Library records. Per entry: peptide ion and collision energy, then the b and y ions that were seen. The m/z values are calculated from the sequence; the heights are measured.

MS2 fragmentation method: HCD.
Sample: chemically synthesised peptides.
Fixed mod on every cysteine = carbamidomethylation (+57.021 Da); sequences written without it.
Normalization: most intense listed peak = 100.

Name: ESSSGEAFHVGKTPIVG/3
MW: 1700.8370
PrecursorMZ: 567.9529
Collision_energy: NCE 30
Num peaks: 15
175.11 37 y2
217.08 31 b2
385.24 35 y4
454.27 25 y9++
486.29 10 y5
527.81 13 y10++
563.32 30 y11++
627.85 18 y12++
656.36 100 y13++
671.41 38 y7
699.87 51 y14++
743.39 48 y15++
770.48 17 y8
786.90 10 y16++
907.54 13 y9

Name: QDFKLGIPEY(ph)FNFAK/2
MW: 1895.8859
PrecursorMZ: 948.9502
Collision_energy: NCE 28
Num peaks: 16
147.11 3 y1
218.15 8 y2
244.09 3 b2
365.22 3 y3
391.16 11 b3
479.26 3 y4
519.26 3 b4
632.34 7 b5
689.36 8 b6
802.45 16 b7
827.41 10 y13++
869.36 3 y6
1095.45 100 y8
1208.54 8 y9
1265.56 37 y10
1378.64 14 y11

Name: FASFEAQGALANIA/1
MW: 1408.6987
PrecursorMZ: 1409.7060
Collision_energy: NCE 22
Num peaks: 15
582.26 2 b5
629.36 5 y7
653.29 4 b6
757.42 11 y8
781.35 18 b7
828.46 9 y9
838.37 9 b8
909.41 33 b9
957.50 2 y10
1022.49 41 b10
1093.53 46 b11
1104.57 3 y11
1191.60 2 y12
1207.57 31 b12
1320.66 100 b13

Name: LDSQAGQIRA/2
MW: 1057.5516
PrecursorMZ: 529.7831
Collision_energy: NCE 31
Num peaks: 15
229.12 33 b2
246.16 11 y2
316.15 5 b3
359.24 10 y3
372.21 2 y7++
415.73 3 y8++
444.21 3 b4
487.30 7 y4
515.25 3 b5
544.32 74 y5
615.36 100 y6
743.42 21 y7
813.41 6 b8
830.45 57 y8
945.47 37 y9

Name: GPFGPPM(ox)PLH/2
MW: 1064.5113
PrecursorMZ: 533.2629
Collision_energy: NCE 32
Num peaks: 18
155.08 100 b2
156.08 47 y1
269.16 4 y2
302.15 22 b3
305.65 3 y5++
354.18 29 y6++
359.17 36 b4
366.21 49 y3
382.69 4 y7++
456.22 8 b5
504.75 8 y9++
513.25 8 y4
553.28 3 b6
610.30 35 y5
707.35 79 y6
764.38 71 y7
910.45 5 b9
911.44 37 y8

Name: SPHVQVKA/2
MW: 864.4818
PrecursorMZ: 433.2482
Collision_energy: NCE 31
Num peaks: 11
185.09 29 b2
218.15 70 y2
322.15 43 b3
341.21 100 y6++
389.73 40 y7++
421.22 19 b4
445.28 15 y4
544.35 37 y5
549.28 68 b5
648.35 25 b6
681.40 57 y6

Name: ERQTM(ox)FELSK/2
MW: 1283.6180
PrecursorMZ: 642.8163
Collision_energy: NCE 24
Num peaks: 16
147.11 62 y1
234.14 100 y2
286.15 5 b2
347.23 59 y3
469.71 32 b7++
476.27 7 y4
526.25 15 b8++
569.76 19 b9++
578.29 82 y9++
623.34 9 y5
662.29 19 b5
809.36 18 b6
938.40 70 b7
999.48 6 y8
1051.49 89 b8
1138.52 62 b9